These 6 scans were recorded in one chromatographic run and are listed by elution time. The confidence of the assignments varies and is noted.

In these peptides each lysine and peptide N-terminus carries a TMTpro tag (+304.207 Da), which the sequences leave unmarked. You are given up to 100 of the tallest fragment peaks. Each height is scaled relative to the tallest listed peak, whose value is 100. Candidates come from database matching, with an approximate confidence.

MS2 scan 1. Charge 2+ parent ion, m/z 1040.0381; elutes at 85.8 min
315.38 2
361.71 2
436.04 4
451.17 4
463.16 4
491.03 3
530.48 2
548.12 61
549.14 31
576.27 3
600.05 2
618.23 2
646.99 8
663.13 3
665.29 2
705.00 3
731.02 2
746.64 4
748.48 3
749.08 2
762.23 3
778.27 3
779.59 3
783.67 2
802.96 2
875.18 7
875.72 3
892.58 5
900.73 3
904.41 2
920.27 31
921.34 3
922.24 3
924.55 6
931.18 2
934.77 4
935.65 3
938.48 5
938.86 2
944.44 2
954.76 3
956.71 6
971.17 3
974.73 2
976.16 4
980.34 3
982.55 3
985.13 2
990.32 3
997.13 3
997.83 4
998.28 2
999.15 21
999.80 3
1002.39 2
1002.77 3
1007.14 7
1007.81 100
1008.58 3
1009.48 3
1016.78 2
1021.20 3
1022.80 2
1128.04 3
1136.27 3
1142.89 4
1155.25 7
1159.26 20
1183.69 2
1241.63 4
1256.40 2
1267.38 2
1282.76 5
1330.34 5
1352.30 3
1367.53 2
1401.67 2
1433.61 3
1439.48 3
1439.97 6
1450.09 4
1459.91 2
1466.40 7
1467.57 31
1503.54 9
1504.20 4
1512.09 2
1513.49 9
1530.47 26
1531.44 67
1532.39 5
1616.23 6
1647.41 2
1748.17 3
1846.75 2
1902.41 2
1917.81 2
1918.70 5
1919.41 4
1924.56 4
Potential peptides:
  GTIATGDSFM(+15.99)NDPK selected as M+1 [very likely, 95%]
Mods: oxidation on M10
Monoisotopic mass: 2077.0647 Da
Matched intensity: 22%
Peak identities: y_1 (451.17), b_2 (463.16), y_2 or a_3 (548.12), b_3 (576.27), y_3 (663.13), b_7 (920.27), b_7 isotope (921.34), b_9-18 (1136.27), y_8-17 (1256.40), y_9 (1330.34), b_12-17 (1513.49), b_12 (1530.47)

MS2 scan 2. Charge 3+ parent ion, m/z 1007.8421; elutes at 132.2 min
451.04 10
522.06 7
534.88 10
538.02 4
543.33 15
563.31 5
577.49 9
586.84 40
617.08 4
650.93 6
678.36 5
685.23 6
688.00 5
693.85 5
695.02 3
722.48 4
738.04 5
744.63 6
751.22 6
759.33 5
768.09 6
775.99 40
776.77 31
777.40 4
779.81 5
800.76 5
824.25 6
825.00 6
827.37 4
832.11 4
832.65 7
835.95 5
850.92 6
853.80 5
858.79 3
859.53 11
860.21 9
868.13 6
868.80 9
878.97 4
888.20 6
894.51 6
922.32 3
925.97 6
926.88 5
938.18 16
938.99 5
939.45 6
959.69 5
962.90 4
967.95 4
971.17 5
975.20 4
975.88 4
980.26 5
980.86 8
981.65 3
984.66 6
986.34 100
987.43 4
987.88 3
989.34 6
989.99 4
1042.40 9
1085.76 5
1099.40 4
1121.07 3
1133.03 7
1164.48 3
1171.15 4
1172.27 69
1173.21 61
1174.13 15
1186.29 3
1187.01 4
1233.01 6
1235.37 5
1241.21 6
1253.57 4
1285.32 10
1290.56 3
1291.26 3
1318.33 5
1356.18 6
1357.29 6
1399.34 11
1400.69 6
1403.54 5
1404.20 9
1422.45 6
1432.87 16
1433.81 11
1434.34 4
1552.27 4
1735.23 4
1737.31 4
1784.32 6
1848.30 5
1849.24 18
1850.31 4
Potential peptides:
  EETSSTFM(+15.99)GNFIAIPHGTEEAK selected as M+1 [near certain, 99%]
Mods: oxidation on M8
Monoisotopic mass: 3019.5094 Da
Matched intensity: 37%
Peak identities: y_1 (451.04), y_2 (522.06), a_2 (534.88), b_7(2+) (543.33), y_13(3+) (577.49), y_8(2+) (586.84), b_11(2+) (775.99), b_13-18(2+) or b_13-17(2+) (859.53), b_13(2+) (868.80), y_6 (938.18), y_6 isotope (938.99), y_15(2+) (967.95), b_16(2+) (1042.40), y_8 (1172.27), y_8 isotope (1173.21), y_9 or b_21(2+) (1285.32), b_10 (1404.20)

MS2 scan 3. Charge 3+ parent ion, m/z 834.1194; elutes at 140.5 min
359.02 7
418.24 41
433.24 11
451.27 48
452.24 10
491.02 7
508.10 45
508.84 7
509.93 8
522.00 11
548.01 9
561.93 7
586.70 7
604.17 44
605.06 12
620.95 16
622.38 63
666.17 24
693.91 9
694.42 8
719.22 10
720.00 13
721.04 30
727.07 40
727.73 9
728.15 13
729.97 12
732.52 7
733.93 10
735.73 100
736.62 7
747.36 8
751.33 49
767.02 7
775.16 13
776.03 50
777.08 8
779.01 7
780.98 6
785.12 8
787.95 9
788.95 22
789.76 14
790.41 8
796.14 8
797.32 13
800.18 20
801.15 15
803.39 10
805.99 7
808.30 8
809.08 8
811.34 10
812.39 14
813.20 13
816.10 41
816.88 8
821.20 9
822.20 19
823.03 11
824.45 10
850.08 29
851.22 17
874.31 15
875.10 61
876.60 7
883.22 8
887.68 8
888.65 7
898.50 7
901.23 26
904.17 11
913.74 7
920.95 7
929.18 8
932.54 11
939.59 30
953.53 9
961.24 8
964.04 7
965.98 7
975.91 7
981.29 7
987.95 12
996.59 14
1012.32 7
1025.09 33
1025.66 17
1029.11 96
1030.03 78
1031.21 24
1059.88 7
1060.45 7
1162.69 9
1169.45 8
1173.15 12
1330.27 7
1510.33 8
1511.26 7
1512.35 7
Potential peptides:
  QEPEIQPGFGYVVENGK selected as M+1 [near certain, 99%]
Mods: only the fixed ones
Monoisotopic mass: 2498.3302 Da
Matched intensity: 39%
Peak identities: b_1 or y_1-18 (433.24), y_1 (451.27), y_1 isotope (452.24), y_2 (508.10), y_3-18 (604.17), y_3-18 isotope (605.06), y_3 (622.38), b_9(2+) (666.17), b_10(2+) (694.42), y_11(2+) (735.73), y_4 (751.33), b_11(2+) (776.03), y_12(2+) (800.18), b_13(2+) (875.10), b_5 (901.23), y_14(2+) (920.95), b_14(2+) (939.59), b_15(2+) (996.59), b_6-17 (1012.32), b_16(2+) (1025.09), y_8 (1169.45)

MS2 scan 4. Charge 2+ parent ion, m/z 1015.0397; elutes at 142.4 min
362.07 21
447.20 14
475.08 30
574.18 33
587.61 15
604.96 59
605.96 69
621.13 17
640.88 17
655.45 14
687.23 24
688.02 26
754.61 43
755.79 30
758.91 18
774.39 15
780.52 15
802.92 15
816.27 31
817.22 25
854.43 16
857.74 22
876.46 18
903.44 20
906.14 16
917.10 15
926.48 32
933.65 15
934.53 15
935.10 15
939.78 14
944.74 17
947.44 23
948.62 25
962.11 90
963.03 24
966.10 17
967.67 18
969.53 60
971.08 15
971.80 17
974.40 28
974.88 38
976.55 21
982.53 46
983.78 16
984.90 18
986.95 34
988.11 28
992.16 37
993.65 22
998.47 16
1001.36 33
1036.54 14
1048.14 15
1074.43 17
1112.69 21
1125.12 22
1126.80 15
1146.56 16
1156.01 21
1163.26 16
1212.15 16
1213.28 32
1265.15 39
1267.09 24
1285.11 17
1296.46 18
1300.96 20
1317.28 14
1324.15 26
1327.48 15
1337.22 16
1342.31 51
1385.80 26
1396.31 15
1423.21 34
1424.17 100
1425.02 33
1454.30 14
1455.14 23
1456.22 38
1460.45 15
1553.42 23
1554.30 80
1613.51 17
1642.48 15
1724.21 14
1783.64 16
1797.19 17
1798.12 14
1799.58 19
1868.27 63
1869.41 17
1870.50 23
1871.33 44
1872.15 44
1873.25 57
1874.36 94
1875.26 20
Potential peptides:
  GIVIESYGSGGVPFEGR selected as M+1 [near certain, 98%]
Mods: only the fixed ones
Monoisotopic mass: 2027.0648 Da
Matched intensity: 16%
Peak identities: b_1 (362.07), a_2 (447.20), b_2 (475.08), b_3 (574.18), y_5 (604.96), b_4 (687.23), b_5 (816.27), b_6 (903.44), y_10 (962.11), y_10 isotope (963.03), y_11 (1125.12), y_12 (1212.15), y_14 (1454.30), y_15 (1553.42)

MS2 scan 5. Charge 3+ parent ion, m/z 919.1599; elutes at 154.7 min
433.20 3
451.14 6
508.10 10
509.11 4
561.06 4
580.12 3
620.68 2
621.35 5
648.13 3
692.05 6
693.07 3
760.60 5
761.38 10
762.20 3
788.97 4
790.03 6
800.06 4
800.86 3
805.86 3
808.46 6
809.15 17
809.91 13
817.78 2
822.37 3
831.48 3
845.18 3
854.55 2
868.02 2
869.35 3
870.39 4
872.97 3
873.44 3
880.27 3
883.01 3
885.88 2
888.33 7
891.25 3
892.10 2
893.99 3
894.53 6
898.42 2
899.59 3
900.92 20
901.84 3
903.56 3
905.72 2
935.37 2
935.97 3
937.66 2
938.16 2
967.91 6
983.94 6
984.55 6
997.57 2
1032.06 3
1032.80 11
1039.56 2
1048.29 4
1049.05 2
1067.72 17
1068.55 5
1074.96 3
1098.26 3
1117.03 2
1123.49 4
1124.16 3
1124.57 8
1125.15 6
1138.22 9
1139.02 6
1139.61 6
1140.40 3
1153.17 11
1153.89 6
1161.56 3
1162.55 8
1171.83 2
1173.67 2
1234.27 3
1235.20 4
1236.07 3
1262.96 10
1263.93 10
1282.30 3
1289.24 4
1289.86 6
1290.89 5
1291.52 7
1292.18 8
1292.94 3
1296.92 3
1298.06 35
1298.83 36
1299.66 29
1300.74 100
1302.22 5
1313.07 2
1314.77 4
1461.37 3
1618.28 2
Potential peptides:
  QQVEFSDRPEWLNEAIGK selected as M+1 [toss-up, 60%]
  QQ(+0.98)VEFSDRPEWLNEAIGK [long shot, 25%]
  Q(+0.98)QVEFSDRPEWLNEAIGK [long shot, 10%]
Deamidation and a 13C precursor both add about 1 Da.
Protein's organism: Bacillus phage
Peak identities for the first candidate: y_1 (451.14), y_2 (508.10), y_2 isotope (509.11), b_2 (561.06), y_3 (621.35), b_10(2+) or a_4 (761.38), y_11(2+) (809.15), y_13-18(2+) (900.92), y_6 (935.37), b_15(2+) (1067.72), b_7 (1138.22), y_17(2+) (1161.56)

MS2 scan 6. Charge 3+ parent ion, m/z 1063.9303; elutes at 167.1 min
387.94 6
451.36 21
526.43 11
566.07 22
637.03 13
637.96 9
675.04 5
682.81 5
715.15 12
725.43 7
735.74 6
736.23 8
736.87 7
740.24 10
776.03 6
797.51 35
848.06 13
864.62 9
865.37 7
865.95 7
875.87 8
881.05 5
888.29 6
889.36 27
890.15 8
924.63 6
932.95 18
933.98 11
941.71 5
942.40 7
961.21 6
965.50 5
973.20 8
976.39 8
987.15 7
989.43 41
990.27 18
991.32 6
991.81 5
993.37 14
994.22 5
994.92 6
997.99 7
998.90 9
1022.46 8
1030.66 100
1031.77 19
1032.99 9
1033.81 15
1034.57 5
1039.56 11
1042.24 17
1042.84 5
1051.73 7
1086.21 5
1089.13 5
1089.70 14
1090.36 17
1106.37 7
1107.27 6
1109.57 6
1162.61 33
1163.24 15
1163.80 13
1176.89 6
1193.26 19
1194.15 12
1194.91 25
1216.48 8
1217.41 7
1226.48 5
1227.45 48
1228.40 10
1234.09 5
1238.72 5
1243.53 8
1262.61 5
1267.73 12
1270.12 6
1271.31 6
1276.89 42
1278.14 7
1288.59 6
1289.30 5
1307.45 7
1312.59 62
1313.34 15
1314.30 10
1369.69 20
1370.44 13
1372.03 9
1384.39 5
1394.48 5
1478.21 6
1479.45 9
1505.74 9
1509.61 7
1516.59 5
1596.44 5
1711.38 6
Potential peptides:
  KAEDALEIDTTSLSIQEVADK selected as M+1 [near certain, 99%]
Mods: only the fixed ones
Monoisotopic mass: 3187.7645 Da
Matched intensity: 43%
Peak identities: y_1 (451.36), y_2 (566.07), y_3 (637.03), y_4 (736.23), b_8(2+) (740.24), b_9(2+) (797.51), b_10(2+) (848.06), y_5 (865.37), b_11-18(2+) (889.36), b_12-18(2+) (932.95), y_6-17 (976.39), b_13-18(2+) (989.43), y_6 (993.37), y_6 isotope (994.22), b_13(2+) (998.90), b_14(2+) (1042.24), b_16(2+) (1162.61), y_8 (1193.26), y_8 isotope (1194.15), y_20(2+) (1226.48), b_17(2+) (1227.45), b_18-18(2+) (1267.73), b_18(2+) (1276.89), y_9-18 (1288.59), b_19(2+) (1312.59), b_20(2+) (1369.69)

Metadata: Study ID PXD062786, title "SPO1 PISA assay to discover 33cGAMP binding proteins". The sample under study is from Bacillus phage SPO1. Recorded for this sample: material: phage-infected cell lysate; extract: soluble protein after heat treatment (PISA); multiplexed conditions: buffer control, 3′3′-cGAMP 200 µM, 3′3′-cGG 200 µM; heat gradient 48–58 °C. Protease used: trypsin. The peptide ions were fragmented by CID; the mass spectrometer was Orbitrap Eclipse. Low-resolution MS/MS; allow 0.5 m/z on fragment masses.